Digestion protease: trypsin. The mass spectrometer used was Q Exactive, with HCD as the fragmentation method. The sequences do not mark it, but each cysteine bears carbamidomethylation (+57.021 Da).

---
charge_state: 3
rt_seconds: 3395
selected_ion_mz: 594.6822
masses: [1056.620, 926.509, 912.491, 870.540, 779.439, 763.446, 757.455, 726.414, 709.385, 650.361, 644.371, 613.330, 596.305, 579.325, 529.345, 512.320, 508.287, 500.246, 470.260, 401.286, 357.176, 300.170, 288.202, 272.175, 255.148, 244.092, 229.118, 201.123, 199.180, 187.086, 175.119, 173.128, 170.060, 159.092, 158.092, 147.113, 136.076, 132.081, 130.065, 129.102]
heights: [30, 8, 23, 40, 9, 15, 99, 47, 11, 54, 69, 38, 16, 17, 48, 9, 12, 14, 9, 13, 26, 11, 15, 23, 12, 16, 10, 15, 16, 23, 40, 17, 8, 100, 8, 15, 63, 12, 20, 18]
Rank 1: KQENLIWILDQILR
Est. probability: 0.99
Lower-ranked matches: none
Modifications: none | Cleavages seen: 11 of 13 | Order not fixed by the main ion series: K1-Q2, E3-N4
Assignments: 158.092 (y1-NH3+) | 159.092 (imm. W) | 175.119 (y1+) | 201.123 (LD-CO internal) | 229.118 (LD internal) | 244.092 (EN internal) | 272.175 (IW-CO internal) | 288.202 (y2+) | 300.170 (IW internal) | 357.176 (ENL internal) | 401.286 (y3+) | 470.260 (ENLI internal) | 500.246 (b4+) | 512.320 (y4-NH3+) | 529.345 (y4+) | 596.305 (b5-NH3+) | 613.330 (b5+) | 644.371 (y5+) | 709.385 (b6-NH3+) | 726.414 (b6+) | 757.455 (y6+) | 763.446 (y12++) | 870.540 (y7+) | 912.491 (b7+) | 1056.620 (y8+)